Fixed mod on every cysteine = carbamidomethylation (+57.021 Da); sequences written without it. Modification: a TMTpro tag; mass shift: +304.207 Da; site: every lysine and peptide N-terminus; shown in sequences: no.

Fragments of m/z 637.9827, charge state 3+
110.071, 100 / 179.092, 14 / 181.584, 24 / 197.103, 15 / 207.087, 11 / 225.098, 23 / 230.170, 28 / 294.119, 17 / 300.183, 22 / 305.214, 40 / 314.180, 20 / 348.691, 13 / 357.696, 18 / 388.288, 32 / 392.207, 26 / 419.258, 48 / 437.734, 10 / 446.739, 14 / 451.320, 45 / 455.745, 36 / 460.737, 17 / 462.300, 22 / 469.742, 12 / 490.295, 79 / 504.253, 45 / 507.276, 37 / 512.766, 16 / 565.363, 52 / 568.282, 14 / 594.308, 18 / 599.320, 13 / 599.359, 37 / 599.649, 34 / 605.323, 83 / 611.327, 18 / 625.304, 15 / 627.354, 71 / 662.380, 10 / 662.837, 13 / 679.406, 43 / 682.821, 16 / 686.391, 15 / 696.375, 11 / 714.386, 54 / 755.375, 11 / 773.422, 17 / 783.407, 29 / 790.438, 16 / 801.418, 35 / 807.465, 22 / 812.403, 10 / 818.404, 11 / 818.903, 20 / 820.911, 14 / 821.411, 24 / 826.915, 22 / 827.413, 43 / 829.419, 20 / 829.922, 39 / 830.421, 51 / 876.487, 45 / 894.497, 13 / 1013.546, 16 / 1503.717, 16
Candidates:
* NAHSSHS(ph)QNNK (80%)
* NAHSS(ph)HSQNNK (15%)
The site of the modification is ambiguous.
Protein: Uncharacterized protein (PF3D7_0724100, Q8IBL1); Species: Plasmodium falciparum; Precursor neutral mass: 1910.926 Da
Ion assignments for the first candidate:
110.071, 100 (imm(H)) / 179.092, 14 (unassigned) / 181.584, 24 (unassigned) / 197.103, 15 (internal HS-CO) / 207.087, 11 (internal HS-H2O) / 225.098, 23 (internal HS) / 230.170, 28 (unassigned) / 294.119, 17 (unassigned) / 300.183, 22 (unassigned) / 305.214, 40 (whole tag) / 314.180, 20 (b3²⁺) / 348.691, 13 (b4-H2O²⁺) / 357.696, 18 (b4²⁺) / 388.288, 32 (unassigned) / 392.207, 26 (b5-H2O²⁺) / 419.258, 48 (b1) / 437.734, 10 (unassigned) / 446.739, 14 (unassigned) / 451.320, 45 (y1) / 455.745, 36 (unassigned) / 460.737, 17 (b6-H2O²⁺) / 462.300, 22 (a2) / 469.742, 12 (b6²⁺) / 490.295, 79 (b2) / 504.253, 45 (b7-H3PO4²⁺) / 507.276, 37 (y6-H3PO4²⁺) / 512.766, 16 (unassigned) / 565.363, 52 (y2) / 568.282, 14 (b8-H3PO4²⁺) / 594.308, 18 (y8-H3PO4²⁺) / 599.320, 13 (unassigned) / 599.359, 37 (a3) / 599.649, 34 (unassigned) / 605.323, 83 (prec-H3PO4³⁺) / 611.327, 18 (unassigned) / 625.304, 15 (b9-H3PO4²⁺) / 627.354, 71 (b3) / 662.380, 10 (y3-NH3) / 662.837, 13 (y9-H3PO4²⁺) / 679.406, 43 (y3) / 682.821, 16 (unassigned) / 686.391, 15 (a4) / 696.375, 11 (b4-H2O) / 714.386, 54 (b4) / 755.375, 11 (unassigned) / 773.422, 17 (a5) / 783.407, 29 (b5-H2O) / 790.438, 16 (y4-NH3) / 801.418, 35 (b5) / 807.465, 22 (y4) / 812.403, 10 (unassigned) / 818.404, 11 (unassigned) / 818.903, 20 (unassigned) / 820.911, 14 (unassigned) / 821.411, 24 (unassigned) / 826.915, 22 (unassigned) / 827.413, 43 (unassigned) / 829.419, 20 (unassigned) / 829.922, 39 (unassigned) / 830.421, 51 (unassigned) / 876.487, 45 (y5-H3PO4) / 894.497, 13 (unassigned) / 1013.546, 16 (y6-H3PO4) / 1503.717, 16 (unassigned)

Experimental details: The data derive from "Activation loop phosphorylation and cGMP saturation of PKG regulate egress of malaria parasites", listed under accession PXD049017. The sample was taken from Plasmodium falciparum 3D7. Sample conditions: strain: 3D7; material: schizonts; treatment: compound 2 for 2 h then washout for 15 min; extract: phosphopeptides (SMOAC TiO2 and Fe-NTA), high pH reversed-phase fraction; tmt mix: PKG-GFP control, pkg T695A and pkg T695E lines (rapamycin treated), 3 biological x 2 technical replicates; fraction: 4. Proteins were digested with trypsin. Instrument used: Orbitrap Eclipse. Fragmentation used: HCD.